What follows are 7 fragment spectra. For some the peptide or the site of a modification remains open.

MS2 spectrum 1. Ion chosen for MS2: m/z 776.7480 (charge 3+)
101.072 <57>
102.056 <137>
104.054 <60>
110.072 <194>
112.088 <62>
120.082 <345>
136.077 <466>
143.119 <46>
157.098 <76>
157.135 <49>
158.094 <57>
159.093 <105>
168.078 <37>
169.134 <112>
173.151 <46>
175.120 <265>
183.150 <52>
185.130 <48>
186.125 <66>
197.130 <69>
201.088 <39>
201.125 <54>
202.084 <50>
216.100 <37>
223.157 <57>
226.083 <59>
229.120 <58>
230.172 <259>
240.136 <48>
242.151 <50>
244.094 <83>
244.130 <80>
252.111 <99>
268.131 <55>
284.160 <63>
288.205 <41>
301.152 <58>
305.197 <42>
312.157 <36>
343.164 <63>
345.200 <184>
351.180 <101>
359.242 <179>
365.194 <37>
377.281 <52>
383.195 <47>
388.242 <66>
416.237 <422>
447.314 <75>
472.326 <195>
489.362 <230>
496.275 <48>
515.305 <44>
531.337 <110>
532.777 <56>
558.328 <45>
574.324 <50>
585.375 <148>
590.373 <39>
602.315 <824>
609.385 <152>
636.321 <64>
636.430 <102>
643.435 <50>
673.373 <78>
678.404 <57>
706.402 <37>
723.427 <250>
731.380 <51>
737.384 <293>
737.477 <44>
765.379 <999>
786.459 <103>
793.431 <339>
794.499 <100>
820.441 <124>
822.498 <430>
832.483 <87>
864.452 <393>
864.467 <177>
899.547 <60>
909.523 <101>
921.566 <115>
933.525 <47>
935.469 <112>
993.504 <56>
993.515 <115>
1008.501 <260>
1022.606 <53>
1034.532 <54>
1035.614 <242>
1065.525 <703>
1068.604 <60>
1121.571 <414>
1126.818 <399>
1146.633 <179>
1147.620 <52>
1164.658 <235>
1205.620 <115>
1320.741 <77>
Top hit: not identified

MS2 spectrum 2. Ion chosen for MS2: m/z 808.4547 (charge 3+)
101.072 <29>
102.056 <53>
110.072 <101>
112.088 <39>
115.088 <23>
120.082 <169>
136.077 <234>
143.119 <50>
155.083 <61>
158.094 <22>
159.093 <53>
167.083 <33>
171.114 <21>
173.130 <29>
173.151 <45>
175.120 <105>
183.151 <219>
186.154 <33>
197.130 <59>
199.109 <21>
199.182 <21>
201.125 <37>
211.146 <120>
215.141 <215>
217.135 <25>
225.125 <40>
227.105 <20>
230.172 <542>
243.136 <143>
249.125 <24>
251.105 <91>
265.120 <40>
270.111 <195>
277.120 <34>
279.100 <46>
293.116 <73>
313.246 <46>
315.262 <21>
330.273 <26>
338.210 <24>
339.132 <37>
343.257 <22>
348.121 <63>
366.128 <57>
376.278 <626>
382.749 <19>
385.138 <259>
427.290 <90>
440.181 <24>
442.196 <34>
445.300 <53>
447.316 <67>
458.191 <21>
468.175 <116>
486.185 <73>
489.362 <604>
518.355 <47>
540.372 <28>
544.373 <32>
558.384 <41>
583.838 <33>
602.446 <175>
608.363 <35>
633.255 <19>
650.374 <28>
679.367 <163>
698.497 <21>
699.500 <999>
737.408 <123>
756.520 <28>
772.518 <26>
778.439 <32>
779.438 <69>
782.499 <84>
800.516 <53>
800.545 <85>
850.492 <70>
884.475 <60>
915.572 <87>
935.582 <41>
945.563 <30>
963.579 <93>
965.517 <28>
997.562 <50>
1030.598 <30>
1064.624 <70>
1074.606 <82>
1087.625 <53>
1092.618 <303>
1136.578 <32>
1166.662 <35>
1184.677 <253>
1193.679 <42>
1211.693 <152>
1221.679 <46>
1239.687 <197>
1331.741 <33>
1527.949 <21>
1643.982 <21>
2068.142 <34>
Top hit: ELLSK(+229.16)YEFPGDDTPIIK(+229.16)
Confidence in the match: 99%
Modifications: a TMT 6/10/11-plex tag on K5 and a TMT 6/10/11-plex tag on K17
Calculated monoisotopic mass: 2422.3401 Da
Matched intensity: 78%
Protein: Elongation factor Tu (tuf1, Q0K5Z9)
Fragment matches: 102.056 = a1, 120.082 = Imm-F, 136.077 = Imm-Y, 155.083 = PG internal, 171.114 = TP-28 internal, 173.130 = LS-28 internal, 183.151 = PI-28 internal, 199.109 = TP internal, 201.125 = LS internal, 211.146 = PI internal, 215.141 = a2, 225.125 = b2-18, 230.172 = intact tag, 243.136 = b2, 249.125 = EF-28 internal, 265.120 = YE-28 internal, 270.111 = PGD internal, 277.120 = EF internal, 293.116 = YE internal, 338.210 = b3-18, 376.278 = y1, 385.138 = PGDD internal, 427.290 = SK(+229.16)-18 internal, 440.181 = YEF internal, 445.300 = SK(+229.16) internal, 486.185 = PGDDT internal, 489.362 = y2, 540.372 = LSK(+229.16)-18 internal, 558.384 = LSK(+229.16) internal, 583.838 = y9-18^2, 602.446 = y3, 608.363 = SK(+229.16)Y internal, 650.374 = K(+229.16)YE internal, 699.500 = y4, 737.408 = SK(+229.16)YE internal, 772.518 = a5, 782.499 = b5-18, 800.516 = b5, 800.545 = y5, 915.572 = y6, 935.582 = a6, 945.563 = b6-18, 963.579 = b6, 1030.598 = y7, 1064.624 = a7, 1074.606 = b7-18, 1087.625 = y8, 1092.618 = b7, 1166.662 = y9-18, 1184.677 = y9, 1211.693 = a8, 1221.679 = b8-18, 1239.687 = b8, 1331.741 = y10, 2068.142 = y14

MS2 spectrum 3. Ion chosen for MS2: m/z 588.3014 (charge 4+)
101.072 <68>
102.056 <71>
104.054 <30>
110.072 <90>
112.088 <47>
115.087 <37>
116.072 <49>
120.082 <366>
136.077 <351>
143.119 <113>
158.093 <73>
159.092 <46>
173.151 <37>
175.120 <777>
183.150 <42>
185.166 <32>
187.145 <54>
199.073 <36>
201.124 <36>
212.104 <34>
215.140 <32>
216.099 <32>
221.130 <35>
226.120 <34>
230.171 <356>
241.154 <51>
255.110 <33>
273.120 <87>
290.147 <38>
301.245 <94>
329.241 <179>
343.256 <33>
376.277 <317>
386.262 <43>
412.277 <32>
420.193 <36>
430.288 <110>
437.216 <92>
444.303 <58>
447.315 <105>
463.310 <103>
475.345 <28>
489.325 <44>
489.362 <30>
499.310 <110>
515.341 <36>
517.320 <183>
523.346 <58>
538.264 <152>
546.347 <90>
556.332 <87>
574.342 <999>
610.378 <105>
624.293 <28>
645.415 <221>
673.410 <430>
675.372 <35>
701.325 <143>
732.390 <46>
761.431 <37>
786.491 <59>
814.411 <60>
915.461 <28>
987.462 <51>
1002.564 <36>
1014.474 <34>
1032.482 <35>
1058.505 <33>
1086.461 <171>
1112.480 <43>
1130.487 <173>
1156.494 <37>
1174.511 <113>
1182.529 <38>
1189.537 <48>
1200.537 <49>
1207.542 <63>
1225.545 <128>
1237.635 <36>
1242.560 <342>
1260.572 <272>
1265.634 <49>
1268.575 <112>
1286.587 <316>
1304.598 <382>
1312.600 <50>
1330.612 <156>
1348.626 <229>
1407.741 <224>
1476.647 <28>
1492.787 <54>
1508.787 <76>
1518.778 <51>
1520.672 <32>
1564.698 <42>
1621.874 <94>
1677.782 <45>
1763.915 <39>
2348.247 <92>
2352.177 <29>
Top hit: unknown

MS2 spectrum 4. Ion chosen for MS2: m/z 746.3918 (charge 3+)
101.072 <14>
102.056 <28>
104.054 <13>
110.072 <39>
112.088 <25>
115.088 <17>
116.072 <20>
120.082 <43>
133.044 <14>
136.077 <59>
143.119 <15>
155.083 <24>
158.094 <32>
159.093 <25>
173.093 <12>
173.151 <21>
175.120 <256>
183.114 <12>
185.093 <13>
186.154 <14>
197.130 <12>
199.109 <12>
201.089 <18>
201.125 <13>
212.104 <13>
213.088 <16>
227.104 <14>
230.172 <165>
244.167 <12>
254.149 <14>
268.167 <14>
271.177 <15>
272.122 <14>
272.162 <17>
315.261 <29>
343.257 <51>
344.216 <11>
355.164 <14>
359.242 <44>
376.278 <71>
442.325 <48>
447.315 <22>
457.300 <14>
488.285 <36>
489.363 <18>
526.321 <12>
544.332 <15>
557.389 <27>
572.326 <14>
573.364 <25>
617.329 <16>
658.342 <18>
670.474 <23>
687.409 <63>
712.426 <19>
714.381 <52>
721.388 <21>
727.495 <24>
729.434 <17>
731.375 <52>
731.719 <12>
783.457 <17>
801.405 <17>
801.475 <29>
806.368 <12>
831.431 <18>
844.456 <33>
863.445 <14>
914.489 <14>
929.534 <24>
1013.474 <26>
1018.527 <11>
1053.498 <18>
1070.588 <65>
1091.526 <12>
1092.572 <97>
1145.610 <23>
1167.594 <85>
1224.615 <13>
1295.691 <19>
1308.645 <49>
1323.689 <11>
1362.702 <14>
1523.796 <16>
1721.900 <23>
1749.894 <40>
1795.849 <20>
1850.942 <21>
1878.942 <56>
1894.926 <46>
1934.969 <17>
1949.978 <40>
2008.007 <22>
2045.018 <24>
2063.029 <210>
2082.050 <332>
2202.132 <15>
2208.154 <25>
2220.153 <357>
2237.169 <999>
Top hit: (+229.16)-LVMNIETDGVISPEEAIR with a sodium ion in place of a proton (+21.982 Da); the site is not settled
Confidence in the match: 90%
Protein: DNA-directed RNA polymerase subunit alpha (rpoA, Q0K645)
Fragment matches: 102.056 = Imm-E, 104.054 = Imm-M, 112.088 = Imm-R-17, 158.094 = y1-17, 175.120 = y1, 230.172 = intact tag, 271.177 = y2-17, 315.261 = a1, 343.257 = b1, 359.242 = y3, 442.325 = b2, 488.285 = y4, 573.364 = b3, 617.329 = y5, 687.409 = b4, 714.381 = y6, 783.457 = b5-17, 801.405 = y7, 914.489 = y8, 929.534 = b6, 1070.588 = y10, 1167.594 = b8, 1224.615 = b9, 1295.691 = a10, 1308.645 = y12, 1323.689 = b10, 1523.796 = b12, 1721.900 = a14, 1749.894 = b14, 1795.849 = y16, 1850.942 = a15, 1878.942 = b15, 1894.926 = y17, 1949.978 = b16, 2237.169 = p

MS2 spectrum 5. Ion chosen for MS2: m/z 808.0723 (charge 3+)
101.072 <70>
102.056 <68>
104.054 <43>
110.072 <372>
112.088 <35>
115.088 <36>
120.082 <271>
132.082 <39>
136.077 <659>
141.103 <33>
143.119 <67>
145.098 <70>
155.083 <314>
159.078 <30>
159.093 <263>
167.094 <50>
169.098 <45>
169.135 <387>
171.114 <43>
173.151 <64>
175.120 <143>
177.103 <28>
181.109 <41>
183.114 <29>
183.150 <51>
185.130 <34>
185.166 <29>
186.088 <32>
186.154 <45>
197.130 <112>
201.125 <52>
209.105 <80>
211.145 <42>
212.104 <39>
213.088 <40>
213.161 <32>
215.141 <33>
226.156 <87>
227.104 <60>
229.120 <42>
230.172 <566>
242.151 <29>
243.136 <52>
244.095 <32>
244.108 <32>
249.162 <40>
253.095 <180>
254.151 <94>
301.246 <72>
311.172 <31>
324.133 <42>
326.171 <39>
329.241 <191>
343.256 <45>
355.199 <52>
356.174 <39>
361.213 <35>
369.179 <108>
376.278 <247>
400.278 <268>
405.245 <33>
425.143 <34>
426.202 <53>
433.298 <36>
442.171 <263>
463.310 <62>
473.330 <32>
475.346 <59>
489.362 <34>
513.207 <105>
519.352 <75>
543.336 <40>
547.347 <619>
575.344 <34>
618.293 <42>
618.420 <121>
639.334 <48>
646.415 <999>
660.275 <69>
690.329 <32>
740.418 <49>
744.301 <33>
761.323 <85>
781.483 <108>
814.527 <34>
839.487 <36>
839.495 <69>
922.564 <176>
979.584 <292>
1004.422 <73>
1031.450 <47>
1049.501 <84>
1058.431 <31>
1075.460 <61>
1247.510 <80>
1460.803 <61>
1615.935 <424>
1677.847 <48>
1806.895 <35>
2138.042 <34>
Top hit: (+229.16)-VAFVYIGPVGDAGWTFAHDNG
Confidence in the match: 99%
Modifications: a TMT 6/10/11-plex tag on the N-terminus
Calculated monoisotopic mass: 2421.1956 Da
Matched intensity: 68%
Protein: ABC-type transporter, periplasmic component (H16_A0935, Q0KD40)
Cleavage: one end was not made by the enzyme
Fragment matches: 110.072 = Imm-H, 120.082 = Imm-F, 136.077 = Imm-Y, 143.119 = IG-28 internal, 155.083 = GP internal, 159.093 = Imm-W, 169.135 = PV-28 internal, 171.114 = IG internal, 181.109 = AH-28 internal, 197.130 = PV internal, 209.105 = AH internal, 230.172 = intact tag, 244.095 = GDA internal, 244.108 = GW internal, 253.095 = HD internal, 254.151 = GPV internal, 301.246 = a1, 311.172 = GPVG internal, 324.133 = AHD internal, 329.241 = b1, 356.174 = FAH internal, 369.179 = PVGD internal, 400.278 = b2, 425.143 = y4-17, 442.171 = y4, 513.207 = y5, 519.352 = a3, 547.347 = b3, 618.420 = a4, 646.415 = b4, 660.275 = y6, 744.301 = y7-17, 761.323 = y7, 922.564 = b6, 979.584 = b7, 1004.422 = y9, 1058.431 = y10-17, 1075.460 = y10, 1247.510 = y12

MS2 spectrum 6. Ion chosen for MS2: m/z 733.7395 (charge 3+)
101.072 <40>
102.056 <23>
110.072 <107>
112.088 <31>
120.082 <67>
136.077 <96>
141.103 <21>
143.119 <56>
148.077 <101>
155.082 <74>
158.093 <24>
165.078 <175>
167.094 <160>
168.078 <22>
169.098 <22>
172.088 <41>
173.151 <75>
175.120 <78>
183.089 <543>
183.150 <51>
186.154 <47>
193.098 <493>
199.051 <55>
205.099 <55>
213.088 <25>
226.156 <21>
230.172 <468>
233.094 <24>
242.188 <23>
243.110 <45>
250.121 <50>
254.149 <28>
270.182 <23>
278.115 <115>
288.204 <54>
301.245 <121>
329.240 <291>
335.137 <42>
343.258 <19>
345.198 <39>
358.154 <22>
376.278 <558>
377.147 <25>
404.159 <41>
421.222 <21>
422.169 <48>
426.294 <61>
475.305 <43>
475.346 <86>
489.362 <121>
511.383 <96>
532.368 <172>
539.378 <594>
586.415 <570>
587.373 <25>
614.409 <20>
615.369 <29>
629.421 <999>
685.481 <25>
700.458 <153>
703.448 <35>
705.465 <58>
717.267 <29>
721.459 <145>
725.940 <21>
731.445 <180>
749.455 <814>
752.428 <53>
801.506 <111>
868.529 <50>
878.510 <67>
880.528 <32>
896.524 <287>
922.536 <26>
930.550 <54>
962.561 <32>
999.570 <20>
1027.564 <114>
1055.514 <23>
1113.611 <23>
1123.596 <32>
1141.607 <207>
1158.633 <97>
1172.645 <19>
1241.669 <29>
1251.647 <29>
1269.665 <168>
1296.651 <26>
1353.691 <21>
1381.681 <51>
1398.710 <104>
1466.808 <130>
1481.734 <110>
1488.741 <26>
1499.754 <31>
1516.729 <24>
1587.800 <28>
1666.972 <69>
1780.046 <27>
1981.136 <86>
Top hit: (+229.16)-VPLH(+57.02)FM(+15.99)NQETAPGVK(+229.16)
Confidence in the match: 50%
Other candidates: (+229.16)-VP(+15.99)LH(+57.02)FMNQETAPGVK(+229.16), probability 20%
Fragment matches, taking the likeliest candidate: 101.072 = Imm-Q, 102.056 = Imm-E, 110.072 = Imm-H, 120.082 = Imm-F, 230.172 = intact tag, 254.149 = PGV internal, 301.245 = a1, 329.240 = b1, 376.278 = y1, 426.294 = b2, 475.346 = y2, 511.383 = a3, 532.368 = y3, 539.378 = b3, 629.421 = y4, 700.458 = y5, 801.506 = y6, 880.528 = b5, 930.550 = y7, 999.570 = a6, 1027.564 = b6, 1113.611 = a7, 1123.596 = b7-18, 1141.607 = b7, 1172.645 = y9, 1241.669 = a8, 1251.647 = b8-18, 1269.665 = b8, 1381.681 = b9-17, 1398.710 = b9, 1481.734 = b10-18, 1499.754 = b10

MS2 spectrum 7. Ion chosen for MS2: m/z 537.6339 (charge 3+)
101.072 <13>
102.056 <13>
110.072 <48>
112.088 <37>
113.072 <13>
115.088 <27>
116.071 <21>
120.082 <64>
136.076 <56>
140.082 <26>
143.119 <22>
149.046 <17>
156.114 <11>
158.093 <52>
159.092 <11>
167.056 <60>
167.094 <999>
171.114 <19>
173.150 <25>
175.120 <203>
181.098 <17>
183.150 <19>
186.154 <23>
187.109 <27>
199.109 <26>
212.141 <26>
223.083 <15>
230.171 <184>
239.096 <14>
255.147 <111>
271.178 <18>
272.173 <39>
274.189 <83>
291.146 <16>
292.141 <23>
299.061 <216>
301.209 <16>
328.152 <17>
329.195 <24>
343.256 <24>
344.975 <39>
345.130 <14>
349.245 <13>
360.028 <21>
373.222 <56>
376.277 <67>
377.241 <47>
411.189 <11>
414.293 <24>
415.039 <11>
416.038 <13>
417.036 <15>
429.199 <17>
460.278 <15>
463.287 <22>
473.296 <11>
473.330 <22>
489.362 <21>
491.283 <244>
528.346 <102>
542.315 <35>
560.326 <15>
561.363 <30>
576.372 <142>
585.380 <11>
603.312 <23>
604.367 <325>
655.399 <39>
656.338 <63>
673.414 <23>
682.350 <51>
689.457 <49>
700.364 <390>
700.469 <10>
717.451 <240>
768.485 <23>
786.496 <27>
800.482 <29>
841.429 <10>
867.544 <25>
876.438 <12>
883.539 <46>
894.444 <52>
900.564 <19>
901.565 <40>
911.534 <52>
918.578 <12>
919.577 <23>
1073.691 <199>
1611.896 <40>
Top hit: (+229.16)-FNLLH(+57.02)PTETPR
Confidence in the match: 90%
Modifications: a TMT 6/10/11-plex tag on the N-terminus and carbamidomethylation on H5
Calculated monoisotopic mass: 1609.8779 Da
Matched intensity: 46%
Protein: Pyruvate dehydrogenase E1 component (pdhA, Q59097)
Fragment matches: 102.056 = Imm-E, 110.072 = Imm-H, 112.088 = Imm-R-17, 120.082 = Imm-F, 158.093 = y1-17, 175.120 = y1, 230.171 = intact tag, 255.147 = y2-17, 272.173 = y2, 328.152 = PTE internal, 349.245 = a1, 373.222 = y3, 377.241 = b1, 429.199 = PTET internal, 463.287 = a2, 491.283 = b2, 576.372 = a3, 603.312 = y5, 604.367 = b3, 682.350 = y6-18, 689.457 = a4, 700.364 = y6, 717.451 = b4, 876.438 = y7-18, 883.539 = a5, 894.444 = y7, 911.534 = b5

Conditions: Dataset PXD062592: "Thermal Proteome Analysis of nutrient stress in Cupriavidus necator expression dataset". The biological material was derived from Cupriavidus necator H16. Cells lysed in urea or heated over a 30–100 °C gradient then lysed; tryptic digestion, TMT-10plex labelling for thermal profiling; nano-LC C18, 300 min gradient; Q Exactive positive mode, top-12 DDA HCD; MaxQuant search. Digested with trypsin. Acquisition was done on Q Exactive. The software merged each recognised isotope cluster into one peak at charge 1.